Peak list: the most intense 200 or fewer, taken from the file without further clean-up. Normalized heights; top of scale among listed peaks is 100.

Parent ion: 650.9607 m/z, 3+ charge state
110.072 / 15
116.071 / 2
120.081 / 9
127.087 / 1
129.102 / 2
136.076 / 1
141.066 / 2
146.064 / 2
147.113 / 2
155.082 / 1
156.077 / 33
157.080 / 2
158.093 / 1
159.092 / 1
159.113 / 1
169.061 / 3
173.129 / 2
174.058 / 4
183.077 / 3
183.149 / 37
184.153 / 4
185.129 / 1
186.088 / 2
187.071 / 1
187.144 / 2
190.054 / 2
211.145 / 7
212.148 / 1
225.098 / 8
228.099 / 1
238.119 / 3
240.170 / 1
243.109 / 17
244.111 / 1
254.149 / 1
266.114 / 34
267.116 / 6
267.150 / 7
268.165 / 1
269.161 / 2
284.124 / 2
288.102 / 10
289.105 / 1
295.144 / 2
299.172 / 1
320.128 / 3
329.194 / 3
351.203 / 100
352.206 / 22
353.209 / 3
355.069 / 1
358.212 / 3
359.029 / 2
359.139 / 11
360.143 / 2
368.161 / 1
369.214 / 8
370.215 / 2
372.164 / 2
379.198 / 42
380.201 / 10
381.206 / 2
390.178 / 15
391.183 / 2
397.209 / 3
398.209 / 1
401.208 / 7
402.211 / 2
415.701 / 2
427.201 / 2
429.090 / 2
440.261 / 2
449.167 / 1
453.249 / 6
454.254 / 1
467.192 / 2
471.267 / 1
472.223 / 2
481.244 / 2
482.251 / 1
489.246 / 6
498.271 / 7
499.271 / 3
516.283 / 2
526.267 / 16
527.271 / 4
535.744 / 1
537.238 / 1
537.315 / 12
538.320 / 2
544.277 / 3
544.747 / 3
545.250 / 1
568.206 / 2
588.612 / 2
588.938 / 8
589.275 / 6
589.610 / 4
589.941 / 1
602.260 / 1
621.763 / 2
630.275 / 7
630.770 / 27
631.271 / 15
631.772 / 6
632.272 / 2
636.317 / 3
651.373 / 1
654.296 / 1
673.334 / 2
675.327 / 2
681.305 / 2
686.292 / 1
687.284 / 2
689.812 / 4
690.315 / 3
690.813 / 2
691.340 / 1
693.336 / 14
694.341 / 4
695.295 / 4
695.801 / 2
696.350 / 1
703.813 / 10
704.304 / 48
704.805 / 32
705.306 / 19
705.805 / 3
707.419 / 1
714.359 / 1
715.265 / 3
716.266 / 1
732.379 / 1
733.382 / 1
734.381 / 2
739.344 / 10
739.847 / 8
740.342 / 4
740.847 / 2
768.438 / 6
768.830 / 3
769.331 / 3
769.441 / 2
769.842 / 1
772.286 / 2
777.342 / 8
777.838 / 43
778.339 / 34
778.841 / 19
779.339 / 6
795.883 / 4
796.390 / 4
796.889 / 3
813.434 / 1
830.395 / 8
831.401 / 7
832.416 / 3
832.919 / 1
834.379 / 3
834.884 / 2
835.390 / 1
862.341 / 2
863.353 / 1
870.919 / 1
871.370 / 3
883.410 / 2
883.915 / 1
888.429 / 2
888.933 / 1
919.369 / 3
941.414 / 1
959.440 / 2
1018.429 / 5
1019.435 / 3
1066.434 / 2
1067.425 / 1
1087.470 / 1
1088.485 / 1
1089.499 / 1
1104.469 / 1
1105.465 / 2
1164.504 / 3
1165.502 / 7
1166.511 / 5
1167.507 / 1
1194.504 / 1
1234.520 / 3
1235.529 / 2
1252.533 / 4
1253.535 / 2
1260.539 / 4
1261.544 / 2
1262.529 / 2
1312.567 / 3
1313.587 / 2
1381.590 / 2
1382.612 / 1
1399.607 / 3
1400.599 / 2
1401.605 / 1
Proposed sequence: EGPIFFGDEQ[Deamidated]HGFVFSH (confidence 99%)
Mods: deamidation on Q10; Theoretical neutral mass: 1949.8584 Da; Mass error: +0.9 ppm; Explained intensity: 61%; Bonds covered: 15 of 16; Protein match: Folliculin (FLCN, Q8NFG4); Residues: 138-154; Neutral mass: 1949.860 Da
Fragment assignments:
  110.072 imm H
  120.081 imm F
  127.087 internal GP-CO
  155.082 internal GP
  156.077 y1
  157.080 y1 isotope
  169.061 b2-H2O
  183.149 internal PI-CO
  184.153 internal PI-CO isotope
  187.071 b2
  211.145 internal PI
  212.148 internal PI isotope
  225.098 y2-H2O
  243.109 y2
  244.111 y2 isotope
  266.114 b3-H2O
  267.116 b3-H2O isotope
  267.150 internal FF-CO
  268.165 internal GPI
  284.124 b3
  295.144 internal FF
  358.212 internal PIF
  369.214 a4
  370.215 a4 isotope
  372.164 y3-H2O
  379.198 b4-H2O
  380.201 b4-H2O isotope
  381.206 b4-H2O 2nd isotope
  390.178 y3
  391.183 y3 isotope
  397.209 b4
  398.209 b4 isotope
  415.701 y7^2
  449.167 internal FGDE
  467.192 internal FFGD
  481.244 internal FVFS
  482.251 internal FVFS isotope
  489.246 y4
  516.283 a5
  526.267 b5-H2O
  527.271 b5-H2O isotope
  535.744 y9-H2O^2
  544.277 b5
  544.747 y9^2
  545.250 y9^2 isotope
  588.938 y15^3
  589.275 y15^3 isotope
  589.610 y15^3 2nd isotope
  589.941 y15^3 3rd isotope
  602.260 y10^2
  621.763 y11-H2O^2
  630.770 y11^2
  631.271 y11^2 isotope
  631.772 y11^2 2nd isotope
  632.272 y11^2 3rd isotope
  636.317 y5
  673.334 b6-H2O
  675.327 y6-H2O
  691.340 b6
  693.336 y6
  694.341 y6 isotope
  695.295 y12-H2O^2
  695.801 y12-H2O^2 isotope
  704.304 y12^2
  704.805 y12^2 isotope
  705.306 y12^2 2nd isotope
  705.805 y12^2 3rd isotope
  768.830 y13-H2O^2
  769.331 y13-H2O^2 isotope
  777.838 y13^2
  778.339 y13^2 isotope
  778.841 y13^2 2nd isotope
  779.339 y13^2 3rd isotope
  830.395 y7
  831.401 y7 isotope
  834.379 y14^2
  834.884 y14^2 isotope
  835.390 y14^2 2nd isotope
  959.440 y8
  1260.539 y11
  1261.544 y11 isotope

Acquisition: Sample organism: Homo sapiens. Fragmentation technique: HCD.